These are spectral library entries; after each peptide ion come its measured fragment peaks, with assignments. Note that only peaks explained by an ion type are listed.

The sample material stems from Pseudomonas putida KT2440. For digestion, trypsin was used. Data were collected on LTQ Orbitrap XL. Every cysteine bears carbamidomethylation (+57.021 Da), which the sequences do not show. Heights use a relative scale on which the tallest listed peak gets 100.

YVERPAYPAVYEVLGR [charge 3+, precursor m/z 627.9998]
136.075:88.1 imm(Y);169.097:24.2 internal PA;232.139:3.9 y(2);235.144:19.2 a(2);293.112:4.3 internal YE;345.224:10.6 y(3);440.220:4.1 b(7)^2;444.294:41.2 y(4);488.746:13.8 b(8)^2;524.262:3.8 b(9)^2;
573.335:46.2 y(5);716.366:15.4 b(6);736.398:100.0 y(6);810.430:10.1 y(14)^2;835.470:39.6 y(7);851.438:16.3 y(15)-NH3^2;879.435:71.9 b(7);906.506:15.8 y(8);1047.526:49.7 b(9);1146.594:19.9 b(10)
Chance of being right: 0.99